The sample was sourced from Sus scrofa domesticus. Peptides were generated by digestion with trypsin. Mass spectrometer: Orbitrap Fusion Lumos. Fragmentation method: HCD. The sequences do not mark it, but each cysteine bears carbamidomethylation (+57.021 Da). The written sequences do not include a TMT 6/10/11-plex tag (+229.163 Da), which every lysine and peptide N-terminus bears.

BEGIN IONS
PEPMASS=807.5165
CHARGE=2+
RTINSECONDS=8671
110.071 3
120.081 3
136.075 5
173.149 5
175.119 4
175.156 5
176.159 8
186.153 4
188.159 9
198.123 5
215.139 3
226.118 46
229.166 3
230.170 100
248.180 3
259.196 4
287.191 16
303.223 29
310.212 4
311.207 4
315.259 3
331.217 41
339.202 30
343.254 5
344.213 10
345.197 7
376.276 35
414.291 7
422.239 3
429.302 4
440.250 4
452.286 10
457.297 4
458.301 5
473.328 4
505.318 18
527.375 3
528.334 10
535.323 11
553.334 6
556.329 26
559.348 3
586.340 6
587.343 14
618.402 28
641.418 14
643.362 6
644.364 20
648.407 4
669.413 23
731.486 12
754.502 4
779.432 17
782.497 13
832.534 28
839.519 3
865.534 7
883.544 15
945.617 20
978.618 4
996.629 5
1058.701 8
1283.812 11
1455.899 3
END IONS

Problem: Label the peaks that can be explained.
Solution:
376.276  y1 +K
505.318  y2 +E
618.402  y3 +L
731.486  y4 +I
832.534  y5 +T
945.617  y6 +I
1058.701  y7 +I
1283.812  y9 +PQ
331.217  b1 +T
556.329  b3 +PQ
669.413  b4 +I
782.497  b5 +I
883.544  b6 +T
996.629  b7 +I
865.534  b6-H2O
978.618  b7-H2O
303.223  a1
528.334  a3
641.418  a4
754.502  a5
198.123  internal PQ-CO
215.139  internal IT
226.118  internal PQ
339.202  internal PQI
452.286  internal PQII
553.334  internal PQIIT
230.170  whole tag

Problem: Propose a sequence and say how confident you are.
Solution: TPQIITILEK - high